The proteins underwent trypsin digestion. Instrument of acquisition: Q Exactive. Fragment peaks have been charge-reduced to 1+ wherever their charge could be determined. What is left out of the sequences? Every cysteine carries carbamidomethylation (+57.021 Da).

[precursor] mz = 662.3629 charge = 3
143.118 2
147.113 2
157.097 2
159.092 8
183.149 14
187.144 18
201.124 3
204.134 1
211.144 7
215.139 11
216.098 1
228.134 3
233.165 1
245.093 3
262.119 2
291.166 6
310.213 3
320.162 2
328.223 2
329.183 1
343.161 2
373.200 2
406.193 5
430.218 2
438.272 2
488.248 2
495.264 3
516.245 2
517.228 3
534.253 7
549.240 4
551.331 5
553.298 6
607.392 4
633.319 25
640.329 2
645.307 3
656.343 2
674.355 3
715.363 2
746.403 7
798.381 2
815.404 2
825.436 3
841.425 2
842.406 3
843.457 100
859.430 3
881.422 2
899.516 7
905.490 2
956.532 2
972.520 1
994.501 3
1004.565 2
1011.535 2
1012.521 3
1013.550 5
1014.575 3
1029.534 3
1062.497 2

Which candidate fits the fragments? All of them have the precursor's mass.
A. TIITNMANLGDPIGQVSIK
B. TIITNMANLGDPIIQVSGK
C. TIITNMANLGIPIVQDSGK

Option C.

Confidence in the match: very high, 99%
Peak annotations:
- 843.457: y8
- 633.319: y6
- 187.144: a2
- 183.149: int IP-CO
- 215.139: b2
- 534.253: y5
- 746.403: y7
- 211.144: int IP
- 291.166: y3
- 553.298: int PIVQD
- 406.193: y4
- 517.228: y5-NH3
- 1029.534: b10
- 859.430: b8
- 228.134: int NL
- 674.355: b6
- 842.406: b8-NH3
- 310.213: b3-H2O
- 1012.521: b10-NH3
- 147.113: y1
- 516.245: y5-H2O
- 438.272: int PIVQ
- 343.161: int VQD
- 656.343: b6-H2O
- 956.532: y9
- 640.329: int PIVQDS
- 328.223: b3
- 1011.535: b10-H2O
- 841.425: b8-H2O
- 972.520: b9
- 204.134: y2
- 216.098: int TN
- 329.183: int ITN